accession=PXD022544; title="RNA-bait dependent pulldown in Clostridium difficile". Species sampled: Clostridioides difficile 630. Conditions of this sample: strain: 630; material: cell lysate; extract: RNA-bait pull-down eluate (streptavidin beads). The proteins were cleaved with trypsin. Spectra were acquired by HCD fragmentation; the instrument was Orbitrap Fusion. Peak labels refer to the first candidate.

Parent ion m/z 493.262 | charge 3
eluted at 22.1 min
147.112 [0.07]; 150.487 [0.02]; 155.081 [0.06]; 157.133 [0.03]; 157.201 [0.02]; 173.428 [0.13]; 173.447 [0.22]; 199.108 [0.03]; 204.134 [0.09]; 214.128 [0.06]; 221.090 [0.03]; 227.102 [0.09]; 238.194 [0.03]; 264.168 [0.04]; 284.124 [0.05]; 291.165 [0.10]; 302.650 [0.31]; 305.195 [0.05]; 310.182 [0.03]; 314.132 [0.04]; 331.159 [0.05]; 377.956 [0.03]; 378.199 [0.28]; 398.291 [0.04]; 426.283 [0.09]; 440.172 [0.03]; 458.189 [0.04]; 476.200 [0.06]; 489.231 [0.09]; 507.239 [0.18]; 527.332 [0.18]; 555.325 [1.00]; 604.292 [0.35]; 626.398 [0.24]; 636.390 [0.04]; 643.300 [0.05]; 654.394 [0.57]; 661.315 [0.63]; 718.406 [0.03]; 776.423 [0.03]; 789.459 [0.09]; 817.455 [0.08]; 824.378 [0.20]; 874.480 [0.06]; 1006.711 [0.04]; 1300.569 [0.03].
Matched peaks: y1+ +K (147.11); y2+ +G (204.13); y3+ +S (291.17); y4+ +S (378.20); y5+ +E (507.24); y6+ +P (604.29); y6++ (302.65); y7+ +G (661.32); y7++ (331.16); y8+ +Y (824.38); b2+ +GR (214.13); b4+ +IV (426.28); b5+ +E (555.33); b6+ +V (654.39); b7+ +Y (817.46); b8+ +G (874.48); y5-H2O+ (489.23); y7-H2O+ (643.30); b6-H2O+ (636.39); a5+ (527.33); a6+ (626.40); a7+ (789.46); int. GP (155.08); int. PE-CO (199.11); int. YG (221.09); int. PE (227.10); int. GPE (284.12); int. PES (314.13); int. PESSG (458.19)
Interpretation: GRIVEVYGPESSGK - 0.99
Calculated mass: 1476.7573 Da | Explained intensity: 86% | Bond coverage: 11 of 13 | Taxon: Clostridioides difficile | Observed mass: 1476.764 Da